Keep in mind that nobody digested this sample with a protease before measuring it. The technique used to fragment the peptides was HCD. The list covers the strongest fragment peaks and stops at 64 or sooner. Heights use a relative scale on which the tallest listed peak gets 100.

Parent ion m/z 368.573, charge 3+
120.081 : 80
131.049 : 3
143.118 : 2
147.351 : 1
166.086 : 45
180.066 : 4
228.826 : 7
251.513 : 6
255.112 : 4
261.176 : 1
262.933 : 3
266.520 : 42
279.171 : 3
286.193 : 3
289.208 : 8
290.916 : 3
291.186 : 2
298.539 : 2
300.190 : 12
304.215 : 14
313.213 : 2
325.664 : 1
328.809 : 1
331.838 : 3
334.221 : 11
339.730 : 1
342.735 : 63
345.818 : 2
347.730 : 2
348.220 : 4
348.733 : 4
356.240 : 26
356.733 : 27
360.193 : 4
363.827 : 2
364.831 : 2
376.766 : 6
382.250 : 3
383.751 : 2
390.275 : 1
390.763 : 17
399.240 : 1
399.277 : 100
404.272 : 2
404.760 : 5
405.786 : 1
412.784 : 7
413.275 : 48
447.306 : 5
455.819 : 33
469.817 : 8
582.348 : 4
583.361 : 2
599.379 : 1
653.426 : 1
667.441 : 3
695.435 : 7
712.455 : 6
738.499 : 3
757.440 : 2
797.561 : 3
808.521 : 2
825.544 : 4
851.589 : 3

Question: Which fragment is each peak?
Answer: 166.086 (y1 +F) | 279.171 (y2 +L) | 599.379 (b5) | 300.190 (b5^2) | 712.455 (b6 +I) | 356.733 (b6^2) | 825.544 (b7 +L) | 413.275 (b7^2) | 469.817 (b8^2 +L) | 582.348 (b5-NH3) | 291.186 (b5-H2O^2) | 695.435 (b6-NH3) | 347.730 (b6-H2O^2) | 348.220 (b6-NH3^2) | 808.521 (b7-NH3) | 404.272 (b7-H2O^2) | 404.760 (b7-NH3^2) | 120.081 (imm(F))

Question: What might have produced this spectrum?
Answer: RTRKGILLF (confidence 98%)